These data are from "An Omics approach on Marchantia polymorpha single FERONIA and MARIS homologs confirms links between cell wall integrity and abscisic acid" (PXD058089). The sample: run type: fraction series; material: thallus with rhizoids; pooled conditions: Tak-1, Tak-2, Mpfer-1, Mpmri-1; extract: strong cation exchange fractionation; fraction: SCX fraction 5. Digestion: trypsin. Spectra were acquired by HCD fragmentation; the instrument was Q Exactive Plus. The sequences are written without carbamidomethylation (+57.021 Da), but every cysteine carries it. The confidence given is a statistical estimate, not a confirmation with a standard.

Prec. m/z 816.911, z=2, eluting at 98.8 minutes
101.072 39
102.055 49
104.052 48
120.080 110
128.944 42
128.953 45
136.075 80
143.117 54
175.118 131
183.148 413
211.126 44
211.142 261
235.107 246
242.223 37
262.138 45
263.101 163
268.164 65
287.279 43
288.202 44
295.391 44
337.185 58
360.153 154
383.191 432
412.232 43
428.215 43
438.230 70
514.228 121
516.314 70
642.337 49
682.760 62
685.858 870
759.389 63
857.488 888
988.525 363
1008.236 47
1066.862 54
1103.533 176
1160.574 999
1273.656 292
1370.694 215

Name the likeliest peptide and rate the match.
1. DFPLGDMPMLEVLR, 99%

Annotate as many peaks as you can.
175.118 (y1 +R), 288.202 (y2 +L), 516.314 (y4 +EV), 857.488 (y7 +PML), 988.525 (y8 +M), 1160.574 (y10 +GD), 1273.656 (y11 +L), 685.858 (y12(2+) +P), 759.389 (y13(2+) +F), 263.101 (b2 +DF), 360.153 (b3 +P), 235.107 (a2), 183.148 (int PL-CO), 211.142 (int PL), 268.164 (int PLG), 383.191 (int PLGD), 514.228 (int PLGDM), 102.055 (imm. E), 104.052 (imm. M), 120.080 (imm. F)

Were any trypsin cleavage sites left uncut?
None.

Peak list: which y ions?
y1, y2, y4, y7, y8, y10, y11, y12 and y13.

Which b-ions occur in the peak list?
b2 and b3.

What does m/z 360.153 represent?
You are looking at b3 at m/z 360.153, which corresponds to the first 3 residues (DFP), charge 1+.